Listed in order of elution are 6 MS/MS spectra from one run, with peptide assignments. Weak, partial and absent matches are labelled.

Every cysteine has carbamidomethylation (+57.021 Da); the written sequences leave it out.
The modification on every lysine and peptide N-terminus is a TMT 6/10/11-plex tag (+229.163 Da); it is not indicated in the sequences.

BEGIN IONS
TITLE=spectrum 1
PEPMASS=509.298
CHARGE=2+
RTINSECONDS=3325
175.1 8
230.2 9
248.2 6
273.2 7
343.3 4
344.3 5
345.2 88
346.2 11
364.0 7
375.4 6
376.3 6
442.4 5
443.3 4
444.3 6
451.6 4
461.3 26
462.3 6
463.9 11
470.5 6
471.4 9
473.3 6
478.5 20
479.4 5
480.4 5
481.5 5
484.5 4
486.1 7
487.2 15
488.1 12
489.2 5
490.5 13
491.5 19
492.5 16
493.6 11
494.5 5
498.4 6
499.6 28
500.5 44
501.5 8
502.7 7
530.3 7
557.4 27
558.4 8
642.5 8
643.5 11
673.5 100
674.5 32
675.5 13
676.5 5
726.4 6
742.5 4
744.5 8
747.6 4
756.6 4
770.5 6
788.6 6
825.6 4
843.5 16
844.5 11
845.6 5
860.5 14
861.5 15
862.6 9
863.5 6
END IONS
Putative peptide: N[Deamidated]GQITVR
Probability correct: 0.75
Fragment matches: 175.1 [y1] | 345.2 [b1] | 375.4 [y3] | 500.5 [parent-H2O^2] | 530.3 [b3] | 643.5 [b4] | 673.5 [y6] | 674.5 [y6+i] | 726.4 [b5-H2O] | 744.5 [b5] | 843.5 [b6] | 844.5 [b6+i]

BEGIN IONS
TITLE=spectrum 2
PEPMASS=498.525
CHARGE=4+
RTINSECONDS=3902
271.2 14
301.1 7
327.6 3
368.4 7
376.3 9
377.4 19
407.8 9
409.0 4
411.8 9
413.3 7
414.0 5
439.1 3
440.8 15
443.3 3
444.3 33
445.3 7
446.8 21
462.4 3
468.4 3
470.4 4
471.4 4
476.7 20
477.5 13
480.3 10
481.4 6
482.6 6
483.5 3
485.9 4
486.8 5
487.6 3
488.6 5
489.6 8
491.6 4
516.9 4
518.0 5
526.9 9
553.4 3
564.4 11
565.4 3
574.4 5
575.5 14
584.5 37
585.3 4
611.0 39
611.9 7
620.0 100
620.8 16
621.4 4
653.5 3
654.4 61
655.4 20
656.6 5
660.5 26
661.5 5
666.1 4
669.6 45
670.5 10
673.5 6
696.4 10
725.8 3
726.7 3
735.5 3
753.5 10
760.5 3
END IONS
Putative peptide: DVPLVADVHHN[Deamidated]GMK
Probability correct: 0.85
Formula: C82[13C]8H145N21[15N]2O25S; Bonds covered: 7 of 13; From protein: 4-hydroxy-3-methylbut-2-en-1-yl diphosphate synthase (ferredoxin) (ispG, Q31QC4)
Fragment matches: 376.3 [y1] | 377.4 [b5^2] | 444.3 [b2] | 445.3 [b2+i] | 446.8 [y10^3] | 526.9 [y7^2] | 564.4 [y3] | 565.4 [y3+i] | 575.5 [y8-H2O^2] | 584.5 [y8^2] | 611.0 [y9-H2O^2] | 620.0 [y9^2] | 654.4 [b4] | 655.4 [b4+i] | 660.5 [y10-H2O^2] | 669.6 [y10^2] | 735.5 [b5-H2O] | 753.5 [b5]

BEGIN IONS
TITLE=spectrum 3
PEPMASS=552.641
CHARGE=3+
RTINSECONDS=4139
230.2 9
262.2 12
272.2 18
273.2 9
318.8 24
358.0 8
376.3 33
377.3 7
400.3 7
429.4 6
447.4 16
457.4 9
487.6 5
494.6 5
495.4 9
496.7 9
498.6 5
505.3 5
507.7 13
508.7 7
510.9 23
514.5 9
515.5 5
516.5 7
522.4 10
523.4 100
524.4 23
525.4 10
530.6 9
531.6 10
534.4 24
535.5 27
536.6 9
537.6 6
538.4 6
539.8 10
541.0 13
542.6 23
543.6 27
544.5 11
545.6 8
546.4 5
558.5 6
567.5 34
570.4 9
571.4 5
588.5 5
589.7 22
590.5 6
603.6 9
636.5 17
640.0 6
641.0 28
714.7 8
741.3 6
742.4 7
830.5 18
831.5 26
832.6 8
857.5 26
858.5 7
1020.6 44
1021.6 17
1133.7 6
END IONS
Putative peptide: QVLGN[Deamidated]DYIM[Oxidation]K
Probability correct: 0.90
Formula: C68[13C]8H124N14[15N]2O22S; Bonds covered: 7 of 9
Fragment matches: 262.2 [y2^2] | 318.8 [y3^2] | 376.3 [y1] | 377.3 [y1+i] | 400.3 [y4^2] | 457.4 [b2] | 505.3 [y2-H2O] | 510.9 [b7^2] | 523.4 [y2] | 524.4 [y2+i] | 558.5 [b8-H2O^2] | 567.5 [b8^2] | 570.4 [b3] | 636.5 [y3] | 641.0 [b9^2 or y9-H2O^2] | 742.4 [b5] | 857.5 [b6] | 858.5 [b6+i] | 1020.6 [b7] | 1021.6 [b7+i] | 1133.7 [b8]

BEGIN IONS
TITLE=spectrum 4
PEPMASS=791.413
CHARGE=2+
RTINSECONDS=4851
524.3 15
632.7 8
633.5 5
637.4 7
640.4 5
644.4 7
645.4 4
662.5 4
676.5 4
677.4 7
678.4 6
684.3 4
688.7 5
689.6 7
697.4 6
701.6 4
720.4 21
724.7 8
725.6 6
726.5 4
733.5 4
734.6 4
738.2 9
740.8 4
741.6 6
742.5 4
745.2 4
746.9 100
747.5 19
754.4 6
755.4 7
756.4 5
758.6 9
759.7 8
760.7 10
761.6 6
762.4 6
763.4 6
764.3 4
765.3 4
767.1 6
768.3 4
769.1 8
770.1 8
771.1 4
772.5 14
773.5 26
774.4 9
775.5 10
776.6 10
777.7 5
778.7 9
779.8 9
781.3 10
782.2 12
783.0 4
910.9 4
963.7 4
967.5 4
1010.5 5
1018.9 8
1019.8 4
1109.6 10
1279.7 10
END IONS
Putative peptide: DGLFM[Oxidation]GGSVGINVA
Probability correct: 0.80
Fragment matches: 644.4 [b4-H2O] | 662.5 [b4] | 755.4 [y9-H2O] | 773.5 [y9] | 774.4 [y9+i] | 781.3 [a5] | 782.2 [parent-H2O^2] | 1010.5 [b8] | 1109.6 [b9] | 1279.7 [b11]

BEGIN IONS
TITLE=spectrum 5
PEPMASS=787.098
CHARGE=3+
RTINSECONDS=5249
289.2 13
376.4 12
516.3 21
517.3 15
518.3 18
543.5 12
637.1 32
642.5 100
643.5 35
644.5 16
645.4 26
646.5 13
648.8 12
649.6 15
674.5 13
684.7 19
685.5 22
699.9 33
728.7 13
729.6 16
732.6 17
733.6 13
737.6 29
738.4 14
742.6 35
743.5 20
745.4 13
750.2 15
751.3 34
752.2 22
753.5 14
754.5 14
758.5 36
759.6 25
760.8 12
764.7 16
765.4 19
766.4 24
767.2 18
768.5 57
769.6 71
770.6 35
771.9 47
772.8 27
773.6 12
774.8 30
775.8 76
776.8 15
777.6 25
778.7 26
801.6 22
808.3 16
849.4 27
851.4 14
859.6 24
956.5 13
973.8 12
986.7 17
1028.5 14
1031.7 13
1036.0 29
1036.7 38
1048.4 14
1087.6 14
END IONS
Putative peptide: SLLVPYEQLNNTLQQ[Deamidated]VNR
Probability correct: 0.60
Lower-ranked matches: SLLVPYEQLNNTLQ[Deamidated]QVNR (prob. 0.20); SLLVPYEQLNNTLQQVN[Deamidated]R (prob. 0.15)
Too few site-determining ions to place the modification firmly.
Fragment matches (first sequence): 289.2 [y2] | 543.5 [b3] | 637.1 [b9^2] | 642.5 [b4] | 643.5 [b4+i] | 645.4 [y5] | 646.5 [y5+i] | 729.6 [y12^2] | 751.3 [b11^2] | 758.5 [y6] | 801.6 [b12^2] | 859.6 [y7 or y14^2] | 956.5 [y8-NH3 or y16-H2O^2] | 973.8 [y8] | 986.7 [b15^2] | 1031.7 [b7] | 1087.6 [y9]

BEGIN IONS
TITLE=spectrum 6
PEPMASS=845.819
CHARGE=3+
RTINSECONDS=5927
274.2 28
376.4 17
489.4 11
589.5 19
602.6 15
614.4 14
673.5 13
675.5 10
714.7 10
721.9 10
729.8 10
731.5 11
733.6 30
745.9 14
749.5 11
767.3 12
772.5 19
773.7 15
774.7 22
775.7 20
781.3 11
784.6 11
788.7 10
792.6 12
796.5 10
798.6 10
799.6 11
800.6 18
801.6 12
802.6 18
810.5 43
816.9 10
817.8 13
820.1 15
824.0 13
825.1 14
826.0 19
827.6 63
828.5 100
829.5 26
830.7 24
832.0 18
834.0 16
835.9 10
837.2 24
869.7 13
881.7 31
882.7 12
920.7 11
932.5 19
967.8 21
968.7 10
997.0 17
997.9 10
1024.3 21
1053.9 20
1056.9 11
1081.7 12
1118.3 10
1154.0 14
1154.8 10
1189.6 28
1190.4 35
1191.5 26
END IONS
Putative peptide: unassigned

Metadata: The sample material stems from Synechococcus elongatus PCC 7942 = FACHB-805. The study asks how the circadian clock controls glycogen metabolism in the cyanobacterium Synechococcus elongatus PCC 7942, focusing on rhythmic condensation of glycogen synthase GlgA. Cells collected at dawn and dusk were separated into insoluble pellet and soluble supernatant fractions, and their proteomes were compared by TMT-labelled quantitative proteomics. Conditions of this sample: strain: PCC 7942; time: dawn; extract: soluble supernatant fraction. Digestion protease: trypsin. Tandem mass spectra were obtained on Orbitrap Fusion Lumos by means of CID fragmentation. Fragment tolerance: 0.5 m/z.